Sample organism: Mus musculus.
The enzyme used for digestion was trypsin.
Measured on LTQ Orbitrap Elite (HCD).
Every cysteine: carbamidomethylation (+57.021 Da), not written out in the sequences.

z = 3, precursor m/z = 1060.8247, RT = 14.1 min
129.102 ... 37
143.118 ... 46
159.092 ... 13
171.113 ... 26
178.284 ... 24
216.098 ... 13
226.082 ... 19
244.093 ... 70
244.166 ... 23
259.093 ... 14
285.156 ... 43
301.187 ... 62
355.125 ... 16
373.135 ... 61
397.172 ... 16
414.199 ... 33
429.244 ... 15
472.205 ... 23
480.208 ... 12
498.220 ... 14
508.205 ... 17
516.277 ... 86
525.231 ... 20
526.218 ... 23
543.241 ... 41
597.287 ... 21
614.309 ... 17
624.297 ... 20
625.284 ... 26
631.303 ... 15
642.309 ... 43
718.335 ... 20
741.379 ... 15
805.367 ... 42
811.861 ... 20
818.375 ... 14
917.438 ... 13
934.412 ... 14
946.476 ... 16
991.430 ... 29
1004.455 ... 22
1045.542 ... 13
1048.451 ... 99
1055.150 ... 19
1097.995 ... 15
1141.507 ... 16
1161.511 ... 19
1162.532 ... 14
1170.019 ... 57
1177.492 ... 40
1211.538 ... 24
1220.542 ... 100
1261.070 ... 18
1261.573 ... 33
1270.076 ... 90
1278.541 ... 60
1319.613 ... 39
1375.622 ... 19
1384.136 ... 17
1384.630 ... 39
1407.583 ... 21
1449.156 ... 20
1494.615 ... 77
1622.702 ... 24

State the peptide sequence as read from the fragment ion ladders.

The precursor, m/z 1060.8247 with charge state 3+, has neutral mass 3179.452 Da.

In the y series, reading runs from the C-terminus and begins at water plus a proton (19.018):
y2 244.166: +225.148 = perhaps K + P (order unknown)
y3 301.187: +57.021 = G
y4 429.244: +128.057 = Q
y5 516.277: +87.033 = S
y6 631.303: +115.026 = D
y7 718.335: +87.032 = S
y8 805.367: +87.032 = S
y9 934.412: +129.045 = E
y10 991.430: +57.018 = G
y11 1048.451: +57.021 = G
y12 1177.492: +129.041 = E
y13 1278.541: +101.049 = T
y14 1407.583: +129.042 = E
y15 1494.615: +87.032 = S
y16 1622.702: +128.087 = K
MH+ minus the last y ion: 1557.76 = a gap (residues unknown)

Here is the b series, read from the N-terminus and starting from a proton (1.007):
b2 171.113: +170.106 = perhaps A + V, or G + L/I (order unknown)
b3 285.156: +114.043 = N
b4 414.199: +129.043 = E
b5 543.241: +129.042 = E
b6 642.309: +99.068 = V
b7 741.379: +99.070 = V

From b 741.379, y 1622.702 and the neutral mass: 817.39 = a gap (residues unknown)

That gives [170.106]NEEVV[817.39]KSETEGGESSDSQG[225.148]; these steps do not settle the rest.

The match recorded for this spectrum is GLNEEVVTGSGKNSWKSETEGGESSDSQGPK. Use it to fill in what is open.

GL accounts for the 170.106 gap (calc. 170.106).
TGSGKNSW accounts for the 817.39 gap (calc. 817.372).
PK accounts for the 225.148 gap (calc. 225.148).
Peptide mass: 3179.449 Da (calculated).

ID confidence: 99%
Marked peaks: 1220.542 -> y24 2+, 1048.451 -> y11, 1270.076 -> y25 2+, 516.277 -> y5, 1494.615 -> y15, 244.093 -> int(NE), 301.187 -> y3, 373.135 -> int(NEE), 1278.541 -> y13, 1170.019 -> y23 2+, 143.118 -> a2, 285.156 -> b3, 642.309 -> b6, 805.367 -> y8, 543.241 -> b5, 1177.492 -> y12, 1319.613 -> y26 2+, 1384.630 -> y27 2+ isotope, 129.102 -> y1-H2O, 414.199 -> b4, 1261.573 -> y25-NH3 2+, 991.430 -> y10, 171.113 -> b2, 625.284 -> b6-NH3, 1211.538 -> y24-H2O 2+, 1622.702 -> y16, 244.166 -> y2, 472.205 -> int(NEEV), 526.218 -> b5-NH3, 1407.583 -> y14, 811.861 -> y16 2+, 718.335 -> y7, 525.231 -> b5-H2O, 624.297 -> b6-H2O, 1055.150 -> precursor-NH3 3+, 1161.511 -> y23-NH3 2+, 226.082 -> int(NE-H2O), 1375.622 -> y27-NH3 2+, 1261.070 -> y25-H2O 2+, 1384.136 -> y27 2+, 614.309 -> a6, 355.125 -> int(NEE-H2O), 397.172 -> b4-NH3, 1141.507 -> y22 2+, 1097.995 -> y21 2+, 631.303 -> y6, 429.244 -> y4, 741.379 -> b7, 934.412 -> y9, 259.093 -> int(EE), 159.092 -> Imm-W, 216.098 -> int(SQ)